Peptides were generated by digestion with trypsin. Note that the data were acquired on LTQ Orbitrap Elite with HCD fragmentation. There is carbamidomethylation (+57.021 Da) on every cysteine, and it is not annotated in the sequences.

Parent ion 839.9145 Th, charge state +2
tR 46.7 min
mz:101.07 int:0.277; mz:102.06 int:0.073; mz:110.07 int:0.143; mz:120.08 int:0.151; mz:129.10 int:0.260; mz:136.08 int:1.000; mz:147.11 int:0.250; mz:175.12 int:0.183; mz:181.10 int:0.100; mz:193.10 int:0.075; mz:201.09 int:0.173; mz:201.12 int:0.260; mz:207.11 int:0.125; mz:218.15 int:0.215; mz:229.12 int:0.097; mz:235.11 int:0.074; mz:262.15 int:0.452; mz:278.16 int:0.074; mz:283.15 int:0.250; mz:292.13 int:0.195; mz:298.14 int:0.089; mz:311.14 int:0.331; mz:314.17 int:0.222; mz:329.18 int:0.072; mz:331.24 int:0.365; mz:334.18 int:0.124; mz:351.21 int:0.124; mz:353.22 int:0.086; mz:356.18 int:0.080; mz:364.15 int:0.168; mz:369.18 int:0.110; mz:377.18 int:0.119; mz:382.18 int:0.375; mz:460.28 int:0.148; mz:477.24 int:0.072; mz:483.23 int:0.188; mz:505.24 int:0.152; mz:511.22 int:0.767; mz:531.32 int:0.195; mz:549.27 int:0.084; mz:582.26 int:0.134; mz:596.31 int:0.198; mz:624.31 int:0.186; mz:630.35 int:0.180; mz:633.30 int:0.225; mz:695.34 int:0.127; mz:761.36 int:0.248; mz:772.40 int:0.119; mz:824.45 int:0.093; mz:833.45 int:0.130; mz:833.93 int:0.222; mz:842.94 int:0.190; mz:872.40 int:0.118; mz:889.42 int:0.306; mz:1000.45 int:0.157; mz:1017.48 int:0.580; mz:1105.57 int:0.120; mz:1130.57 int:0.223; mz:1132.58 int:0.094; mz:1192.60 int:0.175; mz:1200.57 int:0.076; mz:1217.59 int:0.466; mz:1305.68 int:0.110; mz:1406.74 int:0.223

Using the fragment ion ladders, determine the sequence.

Neutral precursor mass: 1677.814 Da, from m/z 839.9145 at charge 2+.

y series (read from the C-terminus; start 19.018, water plus a proton):
y1 175.12: +156.10 = R
y2 262.15: +87.03 = S
y3 377.18: +115.03 = D
y4 505.24: +128.06 = Q
y5 633.30: +128.06 = Q
y6 761.36: +128.06 = Q
y7 889.42: +128.06 = Q
y8 1017.48: +128.06 = Q
y9 1130.57: +113.09 = L/I
y10 1217.59: +87.02 = S
Going from the last y ion to the whole peptide (MH+): 461.23 = a stretch that the mass alone does not identify

For the b series, read from the N-terminus and start from a proton (1.007):
b? 334.18: +333.17 = a stretch that the mass alone does not identify
b? 549.27: +215.09 = tentatively N + T, or Q + S, order unknown

Between the cleavages of b 334.18 and y 1217.59, by the precursor mass: 128.06 = Q

So far the sequence reads [333.17]QSLQQQQQDSR, with masses in place of the unread parts. L stands for leucine or isoleucine, which have the same mass.

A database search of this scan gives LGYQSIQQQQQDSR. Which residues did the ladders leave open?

LGY accounts for the 333.17 gap (calc. 333.169).
Whole peptide: calculated 1677.807 Da, measured 1677.814.

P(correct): 99%
Fragment matches:
101.07,Imm-Q
136.08,Imm-Y
175.12,y1
262.15,y2
329.18,internal QSI
334.18,b3
377.18,y3
505.24,y4
549.27,b5
633.30,y5
761.36,y6
772.40,b7-H2O
872.40,y7-NH3
889.42,y7
1000.45,y8-NH3
1017.48,y8
1130.57,y9
1200.57,y10-NH3
1217.59,y10